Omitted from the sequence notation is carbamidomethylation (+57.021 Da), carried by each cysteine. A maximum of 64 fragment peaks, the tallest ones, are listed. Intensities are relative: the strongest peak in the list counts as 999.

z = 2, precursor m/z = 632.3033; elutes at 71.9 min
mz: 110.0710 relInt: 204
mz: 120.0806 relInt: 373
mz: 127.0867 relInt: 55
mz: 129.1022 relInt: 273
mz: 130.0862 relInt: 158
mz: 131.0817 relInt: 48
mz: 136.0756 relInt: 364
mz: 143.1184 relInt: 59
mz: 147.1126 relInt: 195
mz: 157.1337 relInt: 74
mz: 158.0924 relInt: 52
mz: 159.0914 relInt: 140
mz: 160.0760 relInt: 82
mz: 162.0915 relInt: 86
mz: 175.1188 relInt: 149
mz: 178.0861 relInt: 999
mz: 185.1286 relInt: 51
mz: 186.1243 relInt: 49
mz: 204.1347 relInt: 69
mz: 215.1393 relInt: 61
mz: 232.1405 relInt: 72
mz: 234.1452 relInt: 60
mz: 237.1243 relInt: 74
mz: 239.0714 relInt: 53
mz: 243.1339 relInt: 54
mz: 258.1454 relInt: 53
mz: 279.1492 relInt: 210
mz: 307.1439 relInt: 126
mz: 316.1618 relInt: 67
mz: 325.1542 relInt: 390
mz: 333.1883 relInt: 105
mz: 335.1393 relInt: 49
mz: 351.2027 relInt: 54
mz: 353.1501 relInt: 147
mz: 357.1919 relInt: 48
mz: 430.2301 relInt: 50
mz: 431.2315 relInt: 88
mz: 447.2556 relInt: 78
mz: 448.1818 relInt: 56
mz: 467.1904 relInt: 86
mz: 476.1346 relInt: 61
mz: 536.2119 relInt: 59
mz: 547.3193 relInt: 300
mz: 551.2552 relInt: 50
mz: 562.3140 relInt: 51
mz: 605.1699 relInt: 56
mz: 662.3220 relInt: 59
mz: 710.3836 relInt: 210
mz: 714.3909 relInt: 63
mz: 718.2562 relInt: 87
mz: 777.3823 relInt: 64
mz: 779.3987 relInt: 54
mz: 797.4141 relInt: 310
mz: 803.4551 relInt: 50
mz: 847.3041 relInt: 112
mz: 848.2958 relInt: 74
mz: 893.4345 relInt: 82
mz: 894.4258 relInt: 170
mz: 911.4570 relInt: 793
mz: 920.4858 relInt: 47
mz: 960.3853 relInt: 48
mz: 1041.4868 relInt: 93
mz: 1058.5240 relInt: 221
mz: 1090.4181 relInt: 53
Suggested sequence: [Acetyl]-YFNSYTLTGR, high, 99%
Mods: acetylation on the N-terminus; Formula: C58H82N14O18; Theoretical neutral mass: 1262.5932 Da; Precursor error: -0.9 ppm; Share of listed intensity explained: 58%; Backbone bonds with an ion: 8 of 9; Observed mass: 1262.592 Da
Ion assignments:
120.0806	F immonium
136.0756	Y immonium
158.0924	y1-NH3
175.1188	y1
178.0861	a1
215.1393	internal-TL
232.1405	y2
316.1618	y3-NH3
325.1542	a2
333.1883	y3
335.1393	b2-H2O
353.1501	b2
467.1904	b3
536.2119	b4-H2O
547.3193	y5
710.3836	y6
779.3987	y7-H2O
797.4141	y7
894.4258	y8-NH3
911.4570	y8
1058.5240	y9

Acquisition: The sample is from Homo sapiens. The sample: clinical group: histologically normal; time: adult; material: kidney; extract: SDS-PAGE gel protein fractionation; method: gel fractionation, LTQ Orbitrap Elite; fraction: 31. Digestion: trypsin. Peptides were fragmented with HCD.